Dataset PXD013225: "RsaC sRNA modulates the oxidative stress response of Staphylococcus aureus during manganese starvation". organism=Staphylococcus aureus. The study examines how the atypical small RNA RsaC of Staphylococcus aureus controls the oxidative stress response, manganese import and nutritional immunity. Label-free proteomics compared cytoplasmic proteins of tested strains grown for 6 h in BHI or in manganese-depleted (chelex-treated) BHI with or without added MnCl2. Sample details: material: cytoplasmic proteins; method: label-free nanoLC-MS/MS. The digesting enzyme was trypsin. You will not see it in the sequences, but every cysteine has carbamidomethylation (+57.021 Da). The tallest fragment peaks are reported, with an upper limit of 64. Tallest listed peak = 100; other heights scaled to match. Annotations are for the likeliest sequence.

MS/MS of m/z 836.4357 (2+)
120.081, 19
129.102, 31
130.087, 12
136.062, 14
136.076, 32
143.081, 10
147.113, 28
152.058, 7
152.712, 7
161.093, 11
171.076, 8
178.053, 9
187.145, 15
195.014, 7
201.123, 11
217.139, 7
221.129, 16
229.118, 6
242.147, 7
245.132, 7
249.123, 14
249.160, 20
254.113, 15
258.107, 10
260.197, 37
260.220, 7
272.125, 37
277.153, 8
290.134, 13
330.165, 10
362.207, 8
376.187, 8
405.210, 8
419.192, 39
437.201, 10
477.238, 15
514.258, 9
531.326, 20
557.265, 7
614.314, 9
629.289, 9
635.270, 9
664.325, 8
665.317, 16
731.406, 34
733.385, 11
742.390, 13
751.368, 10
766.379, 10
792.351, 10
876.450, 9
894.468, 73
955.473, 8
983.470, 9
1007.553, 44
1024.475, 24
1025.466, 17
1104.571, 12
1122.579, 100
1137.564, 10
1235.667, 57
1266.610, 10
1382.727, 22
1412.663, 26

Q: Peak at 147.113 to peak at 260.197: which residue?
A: A difference of 113.084 is observed; it matches leucine or isoleucine (L/I), residue mass 113.084.

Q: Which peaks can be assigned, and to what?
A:
147.113 → y1 +K
260.197 → y2 +L
531.326 → y4 +RD
731.406 → y6 +AE
894.468 → y7 +Y
1007.553 → y8 +I
1122.579 → y9 +D
1235.667 → y10 +L
1382.727 → y11 +F
742.390 → y12^2+ +T
290.134 → b3 +TST
437.201 → b4 +F
665.317 → b6 +LD
1412.663 → b12
129.102 → y1-H2O
130.087 → y1-NH3
876.450 → y7-H2O
1104.571 → y9-H2O
733.385 → y12-H2O^2+
171.076 → b2-H2O
272.125 → b3-H2O
419.192 → b4-H2O
161.093 → a2
201.123 → internal LD-CO
221.129 → internal TF-CO
229.118 → internal LD
249.123 → internal TF
249.160 → internal IY-CO
277.153 → internal IY
362.207 → internal TFL
376.187 → internal FLD
477.238 → internal TFLD
120.081 → immonium F
136.076 → immonium Y

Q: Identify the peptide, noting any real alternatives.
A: TSTFLDIYAERDLK
Est. probability: 0.99

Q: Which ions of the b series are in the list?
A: b3, b4, b6 and b12.

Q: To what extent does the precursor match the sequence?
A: The calculated m/z comes out at 836.4331, for an error of +3.2 ppm.

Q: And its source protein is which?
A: Formate acetyltransferase (pflB, Q99WZ7), residues 275 to 288.